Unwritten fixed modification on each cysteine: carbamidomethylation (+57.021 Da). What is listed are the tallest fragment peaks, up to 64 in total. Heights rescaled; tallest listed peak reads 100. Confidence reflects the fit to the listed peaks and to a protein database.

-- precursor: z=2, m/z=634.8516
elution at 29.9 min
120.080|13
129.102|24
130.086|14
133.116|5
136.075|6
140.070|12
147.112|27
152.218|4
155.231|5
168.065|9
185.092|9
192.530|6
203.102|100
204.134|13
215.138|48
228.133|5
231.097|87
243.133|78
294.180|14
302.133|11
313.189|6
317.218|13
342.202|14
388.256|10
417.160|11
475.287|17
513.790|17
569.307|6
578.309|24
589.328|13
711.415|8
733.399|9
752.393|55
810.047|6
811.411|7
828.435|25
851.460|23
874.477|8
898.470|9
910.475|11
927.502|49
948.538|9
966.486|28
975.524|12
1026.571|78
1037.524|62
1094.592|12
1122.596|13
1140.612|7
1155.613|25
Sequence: IEVVNRYTFK (0.99)
Theoretical neutral mass: 1267.6925 Da | Precursor error: -3.0 ppm | Bond coverage: 8 of 9 | Protein match: Hypothetical lipoprotein (Fjoh_0092, A5FNU6) | Position in protein: 101-110 | Taxon: Flavobacterium johnsoniae | Observed mass: 1267.689 Da | Order not fixed by the main ion series: N5-R6
Annotation: 120.080 = imm(F) | 129.102 = y1-H2O | 130.086 = y1-NH3 | 136.075 = imm(Y) | 147.112 = y1 | 215.138 = a2 | 243.133 = b2 | 294.180 = y2 | 313.189 = int. VVN | 342.202 = b3 | 513.790 = y8++ | 569.307 = y9-H2O++ | 578.309 = y9++ | 711.415 = b6 | 811.411 = y6-NH3 | 828.435 = y6 | 874.477 = b7 | 910.475 = y7-NH3 | 927.502 = y7 | 975.524 = b8 | 1026.571 = y8 | 1094.592 = a9 | 1122.596 = b9 | 1155.613 = y9
Apparently also in the isolation window: TEADVYNSALGK/2 at m/z 634.31, with 204.134 = y2 | 231.097 = b2 | 302.133 = b3 | 317.218 = y3 | 388.256 = y4 | 417.160 = b4 | 475.287 = y5 | 589.328 = y6 | 752.393 = y7 | 851.460 = y8 | 966.486 = y9 | 1037.524 = y10

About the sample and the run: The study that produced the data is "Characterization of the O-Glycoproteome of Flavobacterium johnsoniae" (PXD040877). Organism of origin: Flavobacterium johnsoniae UW101. Sample conditions: strain: UW101; extract: SDS-PAGE gel bands, trypsin digest. Enzyme used for proteolysis: trypsin. Instrument used: Orbitrap Fusion Lumos.